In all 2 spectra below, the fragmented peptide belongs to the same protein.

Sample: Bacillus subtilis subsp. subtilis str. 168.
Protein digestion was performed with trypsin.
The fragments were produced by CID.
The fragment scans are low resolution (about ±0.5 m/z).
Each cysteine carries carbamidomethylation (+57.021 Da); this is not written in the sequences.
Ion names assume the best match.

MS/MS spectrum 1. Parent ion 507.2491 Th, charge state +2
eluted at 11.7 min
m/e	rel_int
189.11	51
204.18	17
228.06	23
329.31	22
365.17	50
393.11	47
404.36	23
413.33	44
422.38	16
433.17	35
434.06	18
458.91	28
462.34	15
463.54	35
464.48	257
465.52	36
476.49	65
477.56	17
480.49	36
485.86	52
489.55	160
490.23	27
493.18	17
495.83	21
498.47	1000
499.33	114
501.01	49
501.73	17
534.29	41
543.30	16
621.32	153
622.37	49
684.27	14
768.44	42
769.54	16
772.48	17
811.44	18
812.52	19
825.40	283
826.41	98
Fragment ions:
mz,ion
189.11,b2
228.06,b3-H2O
365.17,a4
393.11,b4
413.33,y9(2+)
433.17,y5
498.47,parent-H2O(2+)
534.29,y6
621.32,y7
622.37,y7 isotope
768.44,y8
769.54,y8 isotope
825.40,y9
826.41,y9 isotope
Best candidate: STGFSTGGATK
Confidence: confident
Alternative assignments: none

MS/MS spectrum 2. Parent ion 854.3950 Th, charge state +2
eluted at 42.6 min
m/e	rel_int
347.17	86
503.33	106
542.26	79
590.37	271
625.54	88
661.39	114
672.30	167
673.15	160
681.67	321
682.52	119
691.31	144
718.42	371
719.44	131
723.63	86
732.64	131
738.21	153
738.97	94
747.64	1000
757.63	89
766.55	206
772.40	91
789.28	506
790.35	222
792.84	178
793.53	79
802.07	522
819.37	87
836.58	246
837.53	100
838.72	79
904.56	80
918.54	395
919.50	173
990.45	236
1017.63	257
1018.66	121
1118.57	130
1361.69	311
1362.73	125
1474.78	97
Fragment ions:
mz,ion
347.17,y4
503.33,y5
542.26,b5-H2O
590.37,y6
625.54,y13(2+)
661.39,y7
681.67,b13(2+)
691.31,b6
718.42,y8
719.44,y8 isotope
723.63,y15-H2O(2+)
732.64,y15(2+)
766.55,b15(2+)
772.40,b7-H2O or y9-NH3
789.28,y9
790.35,b7
802.07,b16(2+)
918.54,y10
990.45,b9
1017.63,y11
1018.66,y11 isotope
1118.57,b11
1361.69,b13
1362.73,b13 isotope
1474.78,b14
Best candidate: EDVDTMVEAGASRIGAS
Confidence: confident
Alternative assignments: none

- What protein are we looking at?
  Deoxyribose-phosphate aldolase (deoC, P39121).

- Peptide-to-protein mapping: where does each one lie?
  STGFSTGGATK (154-164), EDVDTMVEAGASRIGAS (190-206).

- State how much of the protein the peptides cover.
  A total of 28 of 223 residues (13%).